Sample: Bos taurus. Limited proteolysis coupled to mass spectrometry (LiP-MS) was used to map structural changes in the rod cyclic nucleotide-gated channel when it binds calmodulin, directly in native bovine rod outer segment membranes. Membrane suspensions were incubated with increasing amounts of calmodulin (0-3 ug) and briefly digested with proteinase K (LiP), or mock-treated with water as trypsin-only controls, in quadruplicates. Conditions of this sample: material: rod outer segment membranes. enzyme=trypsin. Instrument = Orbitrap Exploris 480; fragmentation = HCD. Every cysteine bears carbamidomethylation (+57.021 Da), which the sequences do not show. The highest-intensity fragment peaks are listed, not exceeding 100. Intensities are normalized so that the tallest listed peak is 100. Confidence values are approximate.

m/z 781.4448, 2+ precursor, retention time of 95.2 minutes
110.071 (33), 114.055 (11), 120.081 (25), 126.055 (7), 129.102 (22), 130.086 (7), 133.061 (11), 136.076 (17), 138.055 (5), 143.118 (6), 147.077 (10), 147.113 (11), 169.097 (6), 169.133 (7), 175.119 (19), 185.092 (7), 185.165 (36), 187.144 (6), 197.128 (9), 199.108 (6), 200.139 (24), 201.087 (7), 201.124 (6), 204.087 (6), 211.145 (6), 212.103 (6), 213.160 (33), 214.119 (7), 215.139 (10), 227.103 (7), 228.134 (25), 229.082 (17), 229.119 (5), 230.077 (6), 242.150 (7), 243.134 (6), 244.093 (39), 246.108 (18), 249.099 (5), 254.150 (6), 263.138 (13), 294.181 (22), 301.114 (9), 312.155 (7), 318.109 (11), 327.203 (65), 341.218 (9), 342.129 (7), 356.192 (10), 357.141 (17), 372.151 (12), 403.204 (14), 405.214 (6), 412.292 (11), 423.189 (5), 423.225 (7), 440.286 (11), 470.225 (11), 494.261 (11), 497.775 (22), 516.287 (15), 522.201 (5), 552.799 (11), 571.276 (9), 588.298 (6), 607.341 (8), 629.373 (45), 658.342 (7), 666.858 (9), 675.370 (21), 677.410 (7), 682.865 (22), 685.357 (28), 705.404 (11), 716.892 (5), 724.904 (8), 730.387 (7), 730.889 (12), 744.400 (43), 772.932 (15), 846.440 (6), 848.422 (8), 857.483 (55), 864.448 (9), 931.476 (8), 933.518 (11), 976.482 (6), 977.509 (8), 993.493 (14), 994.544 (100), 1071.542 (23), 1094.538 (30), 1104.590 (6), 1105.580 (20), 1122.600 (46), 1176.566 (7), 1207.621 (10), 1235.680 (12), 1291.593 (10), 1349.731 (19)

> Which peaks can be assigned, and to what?
imm(H) = 110.071; y1 = 175.119; a2 = 185.165; int. NL-CO = 200.139; int. LD-CO = 201.124; b2 = 213.160; int. VN = 214.119; int. NL = 228.134; int. LD = 229.119; int. LQ = 242.150; b3 = 327.203; int. LLN = 341.218; int. NLQ = 356.192; y3 = 403.204; a4 = 412.292; b4 = 440.286; y8++ = 497.775; y4 = 516.287; y9-H2O++ = 552.799; y5 = 629.373; y11-NH3++ = 666.858; y11++ = 675.370; a6 = 677.410; b6 = 705.404; y12++ = 724.904; y6 = 744.400; precursor-NH3++ = 772.932; y7 = 857.483; b8 = 933.518; y8-NH3 = 977.509; y8 = 994.544; y9-H2O = 1104.590; y9-NH3 = 1105.580; y9 = 1122.600; y10 = 1235.680; y11 = 1349.731

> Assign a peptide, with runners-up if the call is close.
LVNLQHLDLLNNR (99%)